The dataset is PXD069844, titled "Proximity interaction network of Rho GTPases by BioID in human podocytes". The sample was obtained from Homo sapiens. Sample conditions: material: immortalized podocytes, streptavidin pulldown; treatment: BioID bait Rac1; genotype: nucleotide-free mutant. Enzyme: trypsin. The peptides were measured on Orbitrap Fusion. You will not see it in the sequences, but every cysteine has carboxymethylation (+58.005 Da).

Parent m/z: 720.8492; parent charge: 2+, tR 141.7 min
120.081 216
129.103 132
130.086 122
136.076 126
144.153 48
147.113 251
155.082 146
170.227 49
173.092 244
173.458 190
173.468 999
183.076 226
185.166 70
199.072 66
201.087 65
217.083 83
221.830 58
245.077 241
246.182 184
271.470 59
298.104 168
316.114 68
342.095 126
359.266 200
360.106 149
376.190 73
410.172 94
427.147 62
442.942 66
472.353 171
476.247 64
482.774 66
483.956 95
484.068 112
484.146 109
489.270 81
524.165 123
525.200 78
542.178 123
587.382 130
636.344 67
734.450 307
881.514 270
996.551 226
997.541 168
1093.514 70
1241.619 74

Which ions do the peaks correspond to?
y1 +K: 147.113
y2 +V: 246.182
y3 +L: 359.266
y4 +I: 472.353
y5 +D: 587.382
y6 +F: 734.450
y7 +F: 881.514
y8 +D: 996.551
b2 +EA: 201.087
b3 +D: 316.114
y1-H2O: 129.103
y1-NH3: 130.086
b2-H2O: 183.076
b3-H2O: 298.104
b4-H2O: 427.147
b5-H2O: 542.178
a2: 173.092
int(DE-CO): 217.083
int(DE): 245.077
int(DED-H2O): 342.095
int(DED): 360.106
int(FDI): 376.190
int(DFF): 410.172
int(FDIL): 489.270
int(DFFD): 525.200
Imm-F: 120.081

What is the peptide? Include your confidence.
#1 EADEDFFDILVK - near certain

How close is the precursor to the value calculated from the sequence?
The error is +1.3 ppm, given a calculated m/z of 720.8483.

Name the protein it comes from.
G-protein-signaling modulator 2 (GPSM2, P81274), residues 592 to 603.